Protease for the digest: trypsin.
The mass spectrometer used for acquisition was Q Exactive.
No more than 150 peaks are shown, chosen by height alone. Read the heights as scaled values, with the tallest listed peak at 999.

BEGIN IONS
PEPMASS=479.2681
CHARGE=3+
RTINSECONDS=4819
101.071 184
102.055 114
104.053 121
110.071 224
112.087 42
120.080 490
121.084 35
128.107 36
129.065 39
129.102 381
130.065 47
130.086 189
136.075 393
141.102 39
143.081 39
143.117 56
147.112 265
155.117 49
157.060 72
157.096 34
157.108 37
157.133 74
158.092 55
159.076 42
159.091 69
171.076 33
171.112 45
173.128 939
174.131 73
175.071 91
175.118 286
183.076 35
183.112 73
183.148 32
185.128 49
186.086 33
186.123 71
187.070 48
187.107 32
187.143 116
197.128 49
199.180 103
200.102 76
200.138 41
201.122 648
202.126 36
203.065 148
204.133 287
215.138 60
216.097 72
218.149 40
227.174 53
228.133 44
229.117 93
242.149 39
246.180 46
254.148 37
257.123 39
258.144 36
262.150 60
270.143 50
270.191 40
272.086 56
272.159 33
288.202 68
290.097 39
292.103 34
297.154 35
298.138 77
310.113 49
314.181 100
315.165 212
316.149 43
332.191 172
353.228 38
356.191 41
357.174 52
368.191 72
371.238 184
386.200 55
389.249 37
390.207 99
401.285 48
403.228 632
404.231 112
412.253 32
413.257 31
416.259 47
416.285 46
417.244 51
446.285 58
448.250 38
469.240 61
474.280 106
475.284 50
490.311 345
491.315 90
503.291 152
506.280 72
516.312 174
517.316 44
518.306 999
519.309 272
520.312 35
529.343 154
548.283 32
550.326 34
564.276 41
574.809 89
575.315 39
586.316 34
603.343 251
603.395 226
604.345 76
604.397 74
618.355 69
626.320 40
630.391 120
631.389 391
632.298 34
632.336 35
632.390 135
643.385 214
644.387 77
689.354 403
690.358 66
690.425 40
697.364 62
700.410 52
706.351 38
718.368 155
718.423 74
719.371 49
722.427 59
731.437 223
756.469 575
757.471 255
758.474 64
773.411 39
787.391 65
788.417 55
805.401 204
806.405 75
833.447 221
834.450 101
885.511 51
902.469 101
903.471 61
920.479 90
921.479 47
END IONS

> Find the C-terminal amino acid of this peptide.
K, that is, lysine.

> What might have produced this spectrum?
RLTFLSDSIAQGK
Probability correct: 99%
Could also be: none found

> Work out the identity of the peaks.
b4 at 518.306, y4 at 403.228, immonium F at 120.080, b5 at 631.389, y1-H2O at 129.102, a4 at 490.311, y2 at 204.133, b4 isotope at 519.309, y1 at 147.112, y6 at 603.343, a5 at 603.395, b7 at 833.447, y3-NH3 at 315.165, y8 at 805.401, y1-NH3 at 130.086, b3 at 371.238, immonium Q at 101.071, y5 at 516.312, y3 at 332.191, y7 at 718.368, b5 isotope at 632.390, y4 isotope at 404.231, b7 isotope at 834.450, b8-H2O at 902.469, y3-H2O at 314.181, b8 at 920.479, a4 isotope at 491.315, int. LSD-H2O at 298.138, y6 isotope at 604.345, y8 isotope at 806.405, b6 at 718.423, a5 isotope at 604.397, b3++ at 186.123, y8-H2O at 787.391, b8-H2O isotope at 903.471, int. SDS-H2O at 272.086, y4-NH3 at 386.200, b6-H2O at 700.410, y7 isotope at 719.371, b8 isotope at 921.479, y5 isotope at 517.316, int. LSD at 316.149, immonium R-NH3 at 112.087, b2 at 270.191, a6 at 690.425, int. SDS at 290.097, int. AQG at 257.123, b3-H2O at 353.228, immonium F isotope at 121.084, b4 2nd isotope at 520.312, y6-NH3 at 586.316, y2-NH3 at 187.107
Likely co-fragmented peptide: TVAGVAGLLR (2+, m/z 478.80): y1 at 175.118, b2 at 201.122, b3 at 272.159, y2 at 288.202, y3 at 401.285, y5 at 529.343, y8 at 756.469